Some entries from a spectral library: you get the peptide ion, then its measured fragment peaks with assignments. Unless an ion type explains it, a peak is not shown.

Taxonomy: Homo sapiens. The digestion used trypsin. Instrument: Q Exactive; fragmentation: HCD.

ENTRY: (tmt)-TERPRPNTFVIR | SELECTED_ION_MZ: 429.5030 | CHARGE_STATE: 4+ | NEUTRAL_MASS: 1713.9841
  m/z (Th)  INTENSITY        ion
   120.081         78 immonium F
   158.092         16     y1-NH3
   175.119        100         y1
   230.170         75 cleaved tag
   271.176         16     y2-NH3
   288.203         47         y2
   308.683         18       b3++
   331.218         14         b1
   387.271         67         y3
   426.748         39   b5-NH3++
   443.580         16      b9+++
   532.296         46   b7-NH3++
   534.341         27         y4
   550.322         29       y9++
   582.819         17   b8-NH3++
   635.388         14         y5
   656.355         12   b9-NH3++
   664.866         15       b9++
Chance of being right: 99%

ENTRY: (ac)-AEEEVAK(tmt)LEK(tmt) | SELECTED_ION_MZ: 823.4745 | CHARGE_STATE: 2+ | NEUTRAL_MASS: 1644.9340
  m/z (Th)  INTENSITY        ion
   230.170        100 cleaved tag
   241.081         14 int. EE-H2O
   243.097         20         b2
   259.092         31    int. EE
   370.125          6 int. EEE-H2O
   372.140         25         b3
   376.276         51         y1
   388.135         13   int. EEE
   501.182         24         b4
   505.318         26         y2
   523.852          7       y5++
   573.387         20       y6++
   600.250          7         b5
   618.401         28         y3
   637.907          8       y7++
   702.428         15       y8++
   814.465          5 precursor-H2O++
   975.659          7         y4
  1000.554          6         a7
  1028.547         33         b7
  1046.700         21         y5
  1141.632         20         b8
  1270.673         15         b9
Chance of being right: 99%

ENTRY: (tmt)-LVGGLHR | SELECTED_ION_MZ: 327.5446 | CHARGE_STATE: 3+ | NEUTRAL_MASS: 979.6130
  m/z (Th)  INTENSITY        ion
   156.593         19       y2++
   157.108          4     y1-H2O
   158.093         11     y1-NH3
   175.119         70         y1
   230.170         88 cleaved tag
   241.645          5       y4++
   294.167          6     y2-H2O
   295.152         12     y2-NH3
   312.178         48         y2
   315.260         44         a1
   343.254        100         b1
   414.329          5         a2
   425.262         10         y3
   442.323         18         b2
   482.284         13         y4
   499.344         31         b3
   528.371          9         a4
   539.305         34         y5
   556.366         32         b4
Chance of being right: 99%